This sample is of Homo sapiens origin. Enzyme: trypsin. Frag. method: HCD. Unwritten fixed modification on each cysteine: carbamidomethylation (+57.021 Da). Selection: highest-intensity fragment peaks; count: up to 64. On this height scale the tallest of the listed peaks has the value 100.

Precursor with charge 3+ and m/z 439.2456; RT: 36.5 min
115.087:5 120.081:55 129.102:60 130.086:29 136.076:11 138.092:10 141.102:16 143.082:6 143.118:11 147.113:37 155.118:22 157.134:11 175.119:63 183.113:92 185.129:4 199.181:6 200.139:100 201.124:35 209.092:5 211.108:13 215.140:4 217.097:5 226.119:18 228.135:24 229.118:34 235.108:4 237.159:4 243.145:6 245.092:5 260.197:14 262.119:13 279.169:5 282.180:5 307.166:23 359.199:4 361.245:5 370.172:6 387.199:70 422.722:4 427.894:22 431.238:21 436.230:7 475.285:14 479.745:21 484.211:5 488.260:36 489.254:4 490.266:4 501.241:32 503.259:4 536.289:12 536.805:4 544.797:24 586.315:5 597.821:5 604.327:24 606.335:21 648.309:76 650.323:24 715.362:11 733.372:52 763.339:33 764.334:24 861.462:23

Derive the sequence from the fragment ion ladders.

The precursor ion (m/z 439.2456, charge 3+) has a neutral mass of 1314.715 Da.

y series, read from the C-terminus, beginning at water plus a proton (19.018):
y1 147.113: +128.095 = K
y2 260.197: +113.084 = L/I
y3 361.245: +101.048 = T
y4 475.285: +114.040 = N
y5 604.327: +129.042 = E
y6 733.372: +129.045 = E
y7 861.462: +128.090 = K
Taking the last y ion from MH+ leaves 454.26 = an unresolved gap

These singly charged ions give only part of the sequence: <gap 454.26>KEENTLK. L stands for leucine or isoleucine, which have the same mass.

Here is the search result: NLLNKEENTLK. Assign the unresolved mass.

454.26 Da is NLLN, whose residues add up to 454.254.
Whole peptide: calculated 1314.714 Da, measured 1314.715.

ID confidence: confident
Explained peaks:
mz,ion
147.113,y1 +K
260.197,y2 +L
361.245,y3 +T
475.285,y4 +N
604.327,y5 +E
733.372,y6 +E
861.462,y7 +K
431.238,y7(2+)
488.260,y8(2+) +N
544.797,y9(2+) +L
228.135,b2 +NL
129.102,y1-H2O
130.086,y1-NH3
586.315,y5-H2O
715.362,y6-H2O
422.722,y7-NH3(2+)
479.745,y8-NH3(2+)
536.289,y9-NH3(2+)
211.108,b2-NH3
200.139,a2